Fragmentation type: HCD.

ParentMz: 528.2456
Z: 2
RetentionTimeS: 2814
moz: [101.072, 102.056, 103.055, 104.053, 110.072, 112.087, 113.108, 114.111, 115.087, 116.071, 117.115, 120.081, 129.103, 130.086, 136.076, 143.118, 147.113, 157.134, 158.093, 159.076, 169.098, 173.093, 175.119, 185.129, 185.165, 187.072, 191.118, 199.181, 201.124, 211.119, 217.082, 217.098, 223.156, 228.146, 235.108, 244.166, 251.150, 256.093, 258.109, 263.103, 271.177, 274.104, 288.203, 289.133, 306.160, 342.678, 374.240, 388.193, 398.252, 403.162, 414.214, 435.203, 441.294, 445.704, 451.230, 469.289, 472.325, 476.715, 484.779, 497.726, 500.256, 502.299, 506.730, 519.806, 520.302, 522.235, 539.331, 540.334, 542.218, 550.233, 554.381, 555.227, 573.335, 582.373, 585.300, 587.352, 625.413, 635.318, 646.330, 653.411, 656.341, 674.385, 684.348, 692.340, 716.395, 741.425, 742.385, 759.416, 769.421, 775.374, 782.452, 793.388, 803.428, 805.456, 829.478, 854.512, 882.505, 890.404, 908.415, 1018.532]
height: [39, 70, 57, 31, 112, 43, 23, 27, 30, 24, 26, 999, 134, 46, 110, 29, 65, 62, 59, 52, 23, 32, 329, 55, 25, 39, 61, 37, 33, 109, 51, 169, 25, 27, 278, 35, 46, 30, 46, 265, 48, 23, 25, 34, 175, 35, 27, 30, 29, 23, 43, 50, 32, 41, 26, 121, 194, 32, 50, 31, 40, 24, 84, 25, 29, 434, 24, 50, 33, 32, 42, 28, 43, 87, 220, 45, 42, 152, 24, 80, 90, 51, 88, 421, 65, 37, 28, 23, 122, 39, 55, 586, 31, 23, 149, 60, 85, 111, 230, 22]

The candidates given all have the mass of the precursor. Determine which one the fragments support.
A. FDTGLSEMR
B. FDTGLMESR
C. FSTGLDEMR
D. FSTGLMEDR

Option: A; peptide: FDTGLSEMR. Matched b and y fragment ions: 9 for A, 7 for B, 6 for C and 4 for D.

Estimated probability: 0.99
Peak identities: 120.081 (imm. F) | 793.388 (y7) | 522.235 (y4) | 692.340 (y6) | 175.119 (y1) | 235.108 (a2) | 263.103 (b2) | 908.415 (y8) | 306.160 (y2) | 635.318 (y5) | 890.404 (y8-H2O) | 102.056 (imm. E) | 158.093 (y1-NH3) | 159.076 (int TG) | 217.082 (int DT) | 435.203 (y3) | 112.087 (imm. R-NH3) | 445.704 (y8-H2O^2) | 775.374 (y7-H2O) | 289.133 (y2-NH3) | 201.124 (int LS) | 104.053 (imm. M) | 388.193 (y7-H2O^2) | 256.093 (int DTG-H2O) | 403.162 (b4-H2O) | 274.104 (int DTG)